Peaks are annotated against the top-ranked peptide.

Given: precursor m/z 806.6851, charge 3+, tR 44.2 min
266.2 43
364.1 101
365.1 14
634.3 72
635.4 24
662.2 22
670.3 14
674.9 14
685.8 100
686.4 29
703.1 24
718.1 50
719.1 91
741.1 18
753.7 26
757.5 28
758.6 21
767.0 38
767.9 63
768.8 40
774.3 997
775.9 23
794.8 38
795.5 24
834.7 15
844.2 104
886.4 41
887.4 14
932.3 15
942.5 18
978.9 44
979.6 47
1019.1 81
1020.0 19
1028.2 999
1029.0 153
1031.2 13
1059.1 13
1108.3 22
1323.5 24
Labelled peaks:
634.3 y6
1028.2 y19++
685.8 y19+++
719.1 y20+++ +V
364.1 b3 +S(ph)PV
767.0 b14++
1108.3 b20++
978.9 y19-H3PO4++
1019.1 y19-H2O++
266.2 b3-H3PO4
942.5 b10-H3PO4
718.1 b14-H3PO4++
753.7 b15-H3PO4++
844.2 b16-H3PO4++
1059.1 b20-H3PO4++
774.3 p-H3PO4+++
365.1 b3 M+1
Ranking:
1. S(ph)PVPGQSGLHSEFEAT(ph)PGYIGK (confidence 90%)
Modified residues: phosphorylation on S1 and phosphorylation on T16
Molecular formula: C101H154N26O39P2
Cleavages seen: 5 of 21
Precursor neutral mass: 2417.033 Da

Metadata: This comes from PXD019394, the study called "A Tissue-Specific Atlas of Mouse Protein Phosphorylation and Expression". This sample is of Mus musculus origin. Conditions of this sample: run type: fraction series; material: testis; extract: phosphopeptides, SCX-IMAC enrichment; fraction: 4. Digestion: trypsin. The fragmentation method was CID, and the measurements were made on LTQ Orbitrap. Fragment masses are of low resolution, good to about 0.5 m/z.